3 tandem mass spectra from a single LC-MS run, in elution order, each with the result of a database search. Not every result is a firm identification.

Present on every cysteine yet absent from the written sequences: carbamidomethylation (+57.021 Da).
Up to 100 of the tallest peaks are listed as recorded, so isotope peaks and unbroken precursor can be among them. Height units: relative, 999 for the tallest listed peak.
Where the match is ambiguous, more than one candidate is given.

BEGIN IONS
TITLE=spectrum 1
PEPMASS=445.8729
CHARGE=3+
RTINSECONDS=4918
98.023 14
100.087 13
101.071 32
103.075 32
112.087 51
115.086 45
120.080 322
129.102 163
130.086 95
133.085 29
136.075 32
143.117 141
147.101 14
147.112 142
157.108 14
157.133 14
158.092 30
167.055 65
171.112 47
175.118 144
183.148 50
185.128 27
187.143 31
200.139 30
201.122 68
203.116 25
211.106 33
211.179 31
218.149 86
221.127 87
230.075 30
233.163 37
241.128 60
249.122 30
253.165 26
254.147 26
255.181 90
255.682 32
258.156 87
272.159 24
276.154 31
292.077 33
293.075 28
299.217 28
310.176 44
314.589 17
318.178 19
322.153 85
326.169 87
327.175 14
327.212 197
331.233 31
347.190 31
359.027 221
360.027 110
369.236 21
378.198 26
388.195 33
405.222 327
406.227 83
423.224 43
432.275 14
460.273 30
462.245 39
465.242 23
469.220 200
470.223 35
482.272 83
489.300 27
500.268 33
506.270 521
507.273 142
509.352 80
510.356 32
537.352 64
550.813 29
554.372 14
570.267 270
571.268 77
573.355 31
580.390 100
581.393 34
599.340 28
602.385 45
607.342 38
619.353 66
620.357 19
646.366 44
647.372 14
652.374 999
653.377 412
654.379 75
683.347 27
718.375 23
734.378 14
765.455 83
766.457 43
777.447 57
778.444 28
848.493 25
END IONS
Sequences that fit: none found

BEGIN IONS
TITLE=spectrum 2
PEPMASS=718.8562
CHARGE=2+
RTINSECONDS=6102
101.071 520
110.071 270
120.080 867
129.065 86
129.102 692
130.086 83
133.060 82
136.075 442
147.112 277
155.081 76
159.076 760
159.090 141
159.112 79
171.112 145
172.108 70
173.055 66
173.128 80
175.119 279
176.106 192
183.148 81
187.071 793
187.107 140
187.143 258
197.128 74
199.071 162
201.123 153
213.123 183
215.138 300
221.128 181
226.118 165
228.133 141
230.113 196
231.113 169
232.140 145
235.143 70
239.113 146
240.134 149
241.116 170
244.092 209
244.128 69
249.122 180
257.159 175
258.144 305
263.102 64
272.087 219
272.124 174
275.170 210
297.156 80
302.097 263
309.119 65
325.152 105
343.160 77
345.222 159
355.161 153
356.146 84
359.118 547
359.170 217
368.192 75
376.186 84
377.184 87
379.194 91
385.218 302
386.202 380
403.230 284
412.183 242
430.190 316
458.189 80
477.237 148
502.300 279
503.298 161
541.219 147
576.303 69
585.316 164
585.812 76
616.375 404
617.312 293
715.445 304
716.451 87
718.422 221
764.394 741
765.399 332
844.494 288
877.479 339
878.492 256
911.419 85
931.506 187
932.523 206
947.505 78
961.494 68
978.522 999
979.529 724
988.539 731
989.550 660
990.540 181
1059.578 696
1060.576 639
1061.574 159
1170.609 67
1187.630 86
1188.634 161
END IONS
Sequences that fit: no peptide assigned

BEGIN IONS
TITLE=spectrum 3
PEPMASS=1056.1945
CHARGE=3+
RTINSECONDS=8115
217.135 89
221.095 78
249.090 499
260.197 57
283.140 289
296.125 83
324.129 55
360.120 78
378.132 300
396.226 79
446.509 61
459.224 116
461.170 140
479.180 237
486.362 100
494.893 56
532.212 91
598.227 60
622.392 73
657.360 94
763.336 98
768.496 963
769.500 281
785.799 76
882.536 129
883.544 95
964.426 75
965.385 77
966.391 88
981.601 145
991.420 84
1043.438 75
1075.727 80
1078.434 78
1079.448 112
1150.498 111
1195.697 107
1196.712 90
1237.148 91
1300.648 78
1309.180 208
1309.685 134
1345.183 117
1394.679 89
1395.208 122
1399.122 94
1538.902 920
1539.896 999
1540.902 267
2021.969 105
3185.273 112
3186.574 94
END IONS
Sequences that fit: no reliable match

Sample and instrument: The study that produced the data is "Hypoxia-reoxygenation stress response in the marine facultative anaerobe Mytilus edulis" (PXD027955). The sample was taken from Mytilus edulis. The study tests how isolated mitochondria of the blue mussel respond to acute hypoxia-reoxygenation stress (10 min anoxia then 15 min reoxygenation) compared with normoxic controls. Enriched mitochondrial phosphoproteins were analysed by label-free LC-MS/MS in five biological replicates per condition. Sample details: material: digestive gland mitochondria; extract: phosphoprotein enrichment; treatment: normoxic control. Proteins were proteolysed with trypsin. Mass spectrometer used: Q Exactive.